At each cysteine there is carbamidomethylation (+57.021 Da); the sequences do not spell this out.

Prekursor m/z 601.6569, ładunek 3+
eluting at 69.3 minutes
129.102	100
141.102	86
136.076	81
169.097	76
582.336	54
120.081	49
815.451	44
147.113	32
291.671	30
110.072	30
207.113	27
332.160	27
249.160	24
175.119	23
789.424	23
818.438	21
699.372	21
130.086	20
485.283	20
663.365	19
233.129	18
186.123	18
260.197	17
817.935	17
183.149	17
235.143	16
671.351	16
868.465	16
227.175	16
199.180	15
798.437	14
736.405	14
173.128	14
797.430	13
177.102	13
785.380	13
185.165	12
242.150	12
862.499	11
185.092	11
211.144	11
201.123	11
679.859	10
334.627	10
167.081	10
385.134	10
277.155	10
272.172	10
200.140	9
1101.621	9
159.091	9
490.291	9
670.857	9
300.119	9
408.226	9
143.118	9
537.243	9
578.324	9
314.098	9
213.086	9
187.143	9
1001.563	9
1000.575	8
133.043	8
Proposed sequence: [Delta:H(2)C(2)]-AAYLQETGKPLDETLK (prob. 85%)
Modified residues: an acetaldehyde adduct on the N-terminus; Explained intensity: 47%; Cleavages seen: 9 of 15; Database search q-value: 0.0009; Species: Homo sapiens; Measured neutral mass: 1801.949 Da; Order taken from the database: A1-A2, Q5-E6, G8-K9, P10-D12, E13-T14
Peaks accounted for:
| m/z | ion |
|---|---|
| 129.102 | y1-H2O |
| 130.086 | y1-NH3 |
| 136.076 | imm Y |
| 141.102 | a2 |
| 147.113 | y1 |
| 169.097 | b2 |
| 260.197 | y2 |
| 332.160 | b3 |
| 408.226 | y7++ |
| 490.291 | y4 |
| 670.857 | y12-H2O++ |
| 671.351 | y12-NH3++ |
| 679.859 | y12++ |
| 736.405 | y13++ |
| 785.380 | b7-H2O |
| 815.451 | y7 |
| 817.935 | y14++ |
| 818.438 | y14++ 13C |
| 1000.575 | y9 |
| 1101.621 | y10 |

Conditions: The sample derives from Homo sapiens. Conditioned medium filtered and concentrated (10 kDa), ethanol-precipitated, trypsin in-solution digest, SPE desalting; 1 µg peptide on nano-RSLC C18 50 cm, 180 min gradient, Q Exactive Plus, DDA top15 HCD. Conditions of this sample: strain: LN308 glioblastoma cell line; material: conditioned medium (secretome); medium: serum-free DMEM; extract: ethanol-precipitated proteins, tryptic digest. The digestion used trypsin. Fragmentation: HCD.